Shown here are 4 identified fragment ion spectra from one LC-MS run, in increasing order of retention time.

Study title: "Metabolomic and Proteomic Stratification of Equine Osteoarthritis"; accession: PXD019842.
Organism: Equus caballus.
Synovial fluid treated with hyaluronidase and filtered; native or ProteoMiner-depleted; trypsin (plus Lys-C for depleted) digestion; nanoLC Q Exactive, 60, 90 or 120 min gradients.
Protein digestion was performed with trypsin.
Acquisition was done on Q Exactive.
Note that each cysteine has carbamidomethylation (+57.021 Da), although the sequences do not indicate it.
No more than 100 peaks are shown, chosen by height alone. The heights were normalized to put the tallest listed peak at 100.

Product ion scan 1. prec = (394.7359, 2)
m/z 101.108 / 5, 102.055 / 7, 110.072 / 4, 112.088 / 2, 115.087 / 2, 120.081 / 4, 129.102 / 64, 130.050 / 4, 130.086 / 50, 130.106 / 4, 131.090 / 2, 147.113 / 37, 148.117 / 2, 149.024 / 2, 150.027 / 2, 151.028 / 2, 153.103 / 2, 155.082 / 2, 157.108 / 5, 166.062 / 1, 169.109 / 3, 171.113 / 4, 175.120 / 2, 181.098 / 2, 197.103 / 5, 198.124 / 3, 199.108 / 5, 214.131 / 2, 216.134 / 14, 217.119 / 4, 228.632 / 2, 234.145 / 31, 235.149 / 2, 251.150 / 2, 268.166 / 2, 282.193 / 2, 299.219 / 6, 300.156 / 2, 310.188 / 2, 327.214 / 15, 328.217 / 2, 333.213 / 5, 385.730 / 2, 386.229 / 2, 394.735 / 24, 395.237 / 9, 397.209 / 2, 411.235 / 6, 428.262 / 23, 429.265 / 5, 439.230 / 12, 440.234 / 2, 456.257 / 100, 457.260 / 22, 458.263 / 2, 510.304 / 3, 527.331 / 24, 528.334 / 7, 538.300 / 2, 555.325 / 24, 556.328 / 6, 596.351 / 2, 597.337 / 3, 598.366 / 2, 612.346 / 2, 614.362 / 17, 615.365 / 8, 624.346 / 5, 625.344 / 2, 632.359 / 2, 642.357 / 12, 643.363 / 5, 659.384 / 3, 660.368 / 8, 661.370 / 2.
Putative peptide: RGLEVSK
Match probability: 0.99
Also possible: n/a
Modifications: none; Chemical formula: C33H61N11O11; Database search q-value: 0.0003
Assignments: 101.108 is imm K; 102.055 is imm E; 112.088 is imm R-NH3; 129.102 is y1-H2O; 130.086 is y1-NH3; 130.106 is y1-H2O M+1; 131.090 is y1-NH3 M+1; 147.113 is y1; 148.117 is y1 M+1; 171.113 is int GL; 197.103 is b2-NH3; 214.131 is b2; 216.134 is y2-H2O; 217.119 is y2-NH3; 228.632 is b4++; 234.145 is y2; 235.149 is y2 M+1; 299.219 is a3; 300.156 is int GLE; 310.188 is b3-NH3; 327.214 is b3; 328.217 is b3 M+1; 333.213 is y3; 385.730 is prec-H2O++; 386.229 is prec-H2O++ M+1; 394.735 is prec++; 395.237 is prec++ M+1; 428.262 is a4; 429.265 is a4 M+1; 439.230 is b4-NH3; 440.234 is b4-NH3 M+1; 456.257 is b4; 457.260 is b4 M+1; 458.263 is b4 M+2; 527.331 is a5; 528.334 is a5 M+1; 538.300 is b5-NH3; 555.325 is b5; 556.328 is b5 M+1; 614.362 is a6; 615.365 is a6 M+1; 624.346 is b6-H2O; 625.344 is b6-H2O M+1; 632.359 is y6; 642.357 is b6; 643.363 is b6 M+1

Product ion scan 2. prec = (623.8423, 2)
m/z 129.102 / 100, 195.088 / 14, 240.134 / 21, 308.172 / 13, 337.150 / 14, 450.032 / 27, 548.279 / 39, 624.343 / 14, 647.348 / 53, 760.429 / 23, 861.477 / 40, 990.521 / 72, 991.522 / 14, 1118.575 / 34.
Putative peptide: KQETIVGGGTTR
Match probability: 0.99
Also possible: n/a
Modifications: none; Chemical formula: C51H91N17O19; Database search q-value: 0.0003
Assignments: 240.134 is b2-NH3; 548.279 is y6; 647.348 is y7; 760.429 is y8; 861.477 is y9; 990.521 is y10; 991.522 is y10 M+1; 1118.575 is y11

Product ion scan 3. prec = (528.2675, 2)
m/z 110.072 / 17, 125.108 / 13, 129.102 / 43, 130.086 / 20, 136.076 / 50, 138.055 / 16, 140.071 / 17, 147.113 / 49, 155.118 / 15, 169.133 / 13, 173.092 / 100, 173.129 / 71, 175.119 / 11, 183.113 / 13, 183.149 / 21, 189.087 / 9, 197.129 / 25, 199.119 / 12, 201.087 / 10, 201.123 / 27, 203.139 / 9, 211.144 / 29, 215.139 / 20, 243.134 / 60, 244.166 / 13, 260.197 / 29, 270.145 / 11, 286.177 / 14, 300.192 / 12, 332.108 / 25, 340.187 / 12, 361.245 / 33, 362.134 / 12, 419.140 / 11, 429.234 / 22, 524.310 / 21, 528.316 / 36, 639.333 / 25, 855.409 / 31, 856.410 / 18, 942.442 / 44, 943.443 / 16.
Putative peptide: LSSEDYTLK
Match probability: 0.99
Also possible: n/a
Modifications: none; Chemical formula: C46H74N10O18; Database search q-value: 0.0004
Assignments: 129.102 is y1-H2O; 130.086 is y1-NH3; 136.076 is imm Y; 147.113 is y1; 173.129 is a2; 183.113 is b2-H2O; 197.129 is int TL-H2O; 201.123 is b2; 215.139 is int TL; 260.197 is y2; 270.145 is b3-H2O; 332.108 is int SED; 361.245 is y3; 419.140 is int SSED; 524.310 is y4; 639.333 is y5; 855.409 is y7; 856.410 is y7 M+1; 942.442 is y8; 943.443 is y8 M+1

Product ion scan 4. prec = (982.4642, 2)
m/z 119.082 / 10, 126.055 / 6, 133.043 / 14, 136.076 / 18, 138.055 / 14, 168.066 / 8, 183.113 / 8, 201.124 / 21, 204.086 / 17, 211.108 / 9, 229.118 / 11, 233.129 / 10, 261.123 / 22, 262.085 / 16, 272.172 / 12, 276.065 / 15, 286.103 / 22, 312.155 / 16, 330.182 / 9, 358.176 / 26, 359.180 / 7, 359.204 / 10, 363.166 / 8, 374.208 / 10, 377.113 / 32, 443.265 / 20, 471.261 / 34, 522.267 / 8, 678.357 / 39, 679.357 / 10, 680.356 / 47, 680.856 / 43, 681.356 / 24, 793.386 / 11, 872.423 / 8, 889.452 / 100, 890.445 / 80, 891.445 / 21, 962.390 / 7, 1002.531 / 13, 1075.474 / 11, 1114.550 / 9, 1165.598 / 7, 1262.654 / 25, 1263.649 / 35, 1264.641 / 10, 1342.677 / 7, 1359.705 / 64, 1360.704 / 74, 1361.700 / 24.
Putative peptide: EVTCDPPYIPNGVYSPR
Match probability: 0.99
Also possible: n/a
Modifications: only the fixed ones; Chemical formula: C87H130N22O28S; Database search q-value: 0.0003
Assignments: 133.043 is imm C(cam); 136.076 is imm Y; 201.124 is a2; 211.108 is b2-H2O; 229.118 is b2; 233.129 is int PY-CO; 261.123 is int PY; 262.085 is int TC; 272.172 is y2; 276.065 is int CD; 312.155 is b3-H2O; 358.176 is int PPY; 359.180 is int PPY M+1; 359.204 is y3; 374.208 is int PYI; 377.113 is int TCD; 471.261 is int PPYI; 522.267 is y4; 678.357 is y6; 679.357 is y6 M+1; 680.356 is y12++; 680.856 is y12++ M+1; 681.356 is y12++ M+2; 872.423 is y8-NH3; 889.452 is y8; 962.390 is b8; 1002.531 is y9; 1075.474 is b9; 1165.598 is y10; 1262.654 is y11; 1263.649 is y11 M+1; 1342.677 is y12-NH3; 1359.705 is y12; 1360.704 is y12 M+1; 1361.700 is y12 M+2